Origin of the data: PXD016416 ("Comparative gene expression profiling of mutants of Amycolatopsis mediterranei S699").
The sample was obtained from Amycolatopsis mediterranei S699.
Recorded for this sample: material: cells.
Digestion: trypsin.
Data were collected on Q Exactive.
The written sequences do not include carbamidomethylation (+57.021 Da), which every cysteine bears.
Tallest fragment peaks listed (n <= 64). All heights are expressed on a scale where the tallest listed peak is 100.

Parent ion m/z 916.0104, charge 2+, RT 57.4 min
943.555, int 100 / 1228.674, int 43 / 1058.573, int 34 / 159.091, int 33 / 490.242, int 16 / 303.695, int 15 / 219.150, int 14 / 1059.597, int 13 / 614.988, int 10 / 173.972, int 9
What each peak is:
m/z 943.555: y9
m/z 1058.573: y10 +D
m/z 1228.674: y12 +GI
m/z 490.242: b4
m/z 219.150: a2
m/z 159.091: Imm-W
ID: VFWGIGIDPSIVTASLR
How sure: 90%
Monoisotopic mass: 1830.0040 Da
Error: +1.2 ppm
Bonds covered: 4 of 16
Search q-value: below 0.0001
Neutral mass: 1830.006 Da
Order not shown by the fragments: V1-G4, G6-I7, P9-R17